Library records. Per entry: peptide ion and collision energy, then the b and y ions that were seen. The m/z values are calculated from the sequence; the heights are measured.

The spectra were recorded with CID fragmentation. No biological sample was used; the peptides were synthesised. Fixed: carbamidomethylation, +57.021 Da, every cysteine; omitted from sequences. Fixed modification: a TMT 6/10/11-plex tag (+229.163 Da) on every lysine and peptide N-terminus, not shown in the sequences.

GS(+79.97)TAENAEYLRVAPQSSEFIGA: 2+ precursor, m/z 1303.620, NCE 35
454.190=5 b2
536.271=1 y5
555.238=2 b3
626.275=5 b4
710.336=3 y7
751.348=4 b11^2
755.317=22 b5
800.882=1 b12^2
836.401=10 b13^2
869.360=12 b6
884.927=1 b14^2
935.447=89 y9
940.397=13 b7
948.956=18 b15^2
992.472=6 b16^2
1006.484=13 y10
1026.505=4 y19^2
1035.988=2 b17^2
1069.440=33 b8
1100.510=20 b18^2
1105.552=3 y11
1160.528=14 y21^2
1174.044=80 b19^2
1230.586=99 b20^2
1232.503=39 b9
1259.097=40 b21^2
1261.654=42 y12
1345.587=15 b10
1374.738=23 y13
1501.689=10 b11
1537.801=48 y14
1600.757=24 b12
1666.844=19 y15
1671.794=100 b13
1737.881=29 y16
1768.847=1 b14
1851.924=42 y17
1896.905=6 b15
1980.966=14 y18

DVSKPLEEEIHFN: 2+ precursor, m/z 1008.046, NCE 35
345.197=5 b1
417.188=5 y3
444.266=2 b2
530.272=2 y4
531.298=2 b3
549.850=1 b6^2
614.371=4 b7^2
659.315=1 y5
678.892=6 b8^2
742.901=34 y10^2
786.417=7 y11^2
788.357=2 y6
799.956=54 b10^2
835.951=7 y12^2
868.485=100 b11^2
888.555=17 b4
917.400=1 y7
942.019=31 b12^2
985.608=1 b5
1098.692=4 b6
1127.537=8 y9
1227.735=9 b7
1356.777=6 b8
1484.795=2 y10
1485.820=13 b9
1571.827=2 y11
1598.904=22 b10
1670.895=3 y12

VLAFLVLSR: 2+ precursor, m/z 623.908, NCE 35
262.151=5 y2
329.239=51 b1
375.235=5 y3
442.323=34 b2
474.303=10 y4
513.360=32 b3
587.388=12 y5
660.428=34 b4
734.456=27 y6
773.512=59 b5
805.493=46 y7
872.581=63 b6
918.577=100 y8
985.665=24 b7
1072.697=17 b8

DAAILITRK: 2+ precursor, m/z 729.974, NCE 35
345.197=19 b1
376.276=25 y1
416.234=10 b2
430.300=1 y5^2
487.271=20 b3
522.361=2 y7^2
532.377=3 y2
542.340=6 b8^2
557.879=100 y8^2
600.355=17 b4
633.424=8 y3
713.440=27 b5
746.509=8 y4
826.524=9 b6
859.593=16 y5
927.571=2 b7
972.677=12 y6
1043.714=8 y7
1083.672=10 b8
1114.751=12 y8

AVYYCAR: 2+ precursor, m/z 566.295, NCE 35
175.119=25 y1
246.156=10 y2
301.207=68 b1
366.660=2 y5^2
400.276=100 b2
406.187=11 y3
416.195=4 y6^2
726.402=92 b4
732.313=77 y5
831.382=77 y6
886.433=57 b5
957.470=43 b6

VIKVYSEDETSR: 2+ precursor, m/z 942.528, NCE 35
329.239=20 b1
363.199=26 y3
442.323=18 b2
492.241=100 y4
493.707=45 y8^2
574.876=3 b6^2
607.268=46 y5
639.397=8 b7^2
696.911=57 b8^2
721.870=6 y10^2
736.311=3 y6
761.432=3 b9^2
799.581=52 b3
811.956=3 b10^2
823.343=20 y7
855.472=26 b11^2
898.649=48 b4
986.406=31 y8
1061.712=22 b5
1085.475=28 y9
1148.744=5 b6
1277.787=17 b7
1392.814=42 b8
1442.732=6 y10
1521.856=6 b9
1555.817=8 y11
1709.936=9 b11

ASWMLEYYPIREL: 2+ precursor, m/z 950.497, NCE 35
301.207=8 b1
388.239=46 b2
574.319=23 b3
598.322=15 y9^2
627.382=15 y5
705.359=38 b4
756.881=100 y11^2
790.446=23 y6
818.443=38 b5
820.429=38 b11^2
884.950=38 b12^2
953.509=23 y7
1082.552=23 y8
1110.549=38 b7
1195.636=23 y9
1273.612=31 b8
1326.676=23 y10
1512.755=8 y11
1599.788=15 y12

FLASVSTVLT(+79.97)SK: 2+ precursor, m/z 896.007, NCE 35
376.276=32 y1
377.239=23 b1
463.308=94 y2
490.323=27 b2
522.781=2 y7^2
561.360=36 b3
572.315=1 y8^2
615.831=2 y9^2
644.322=9 y3
648.392=28 b4
651.349=3 y10^2
707.891=29 y11^2
747.460=69 b5
757.406=13 y4
834.492=34 b6
856.474=58 y5
935.540=18 b7
957.522=7 y6
1034.608=38 b8
1044.554=26 y7
1143.622=6 y8
1147.692=38 b9
1230.654=100 y9
1301.692=11 y10
1328.706=2 b10
1414.776=15 y11
1415.739=10 b11

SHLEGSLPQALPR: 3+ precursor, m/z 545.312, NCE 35
272.172=5 y2
284.176=3 b3^2
341.206=51 y6^2
348.698=14 b4^2
377.208=11 b5^2
385.256=3 y3
397.748=4 y7^2
420.724=25 b6^2
454.261=18 b2
456.293=11 y4
469.775=3 y9^2
477.266=24 b7^2
534.296=8 y10^2
567.345=6 b3
584.352=6 y5
589.822=5 b9^2
590.838=3 y11^2
625.341=6 b10^2
659.367=2 y12^2
681.404=100 y6
696.388=3 b4
730.409=1 b12^2
753.409=1 b5
794.488=3 y7
840.441=3 b6
881.520=2 y8
938.542=6 y9
953.525=17 b7
1067.584=1 y10

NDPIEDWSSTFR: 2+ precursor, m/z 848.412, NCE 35
344.213=10 b1
459.240=82 b2
510.267=1 y4
597.299=3 y5
669.377=4 b4
783.378=71 y6
798.419=13 b5
898.405=11 y7
913.446=56 b6
1027.448=4 y8
1099.526=4 b7
1140.532=1 y9
1186.558=3 b8
1237.585=100 y10
1352.612=4 y11
1374.637=1 b10
1521.706=2 b11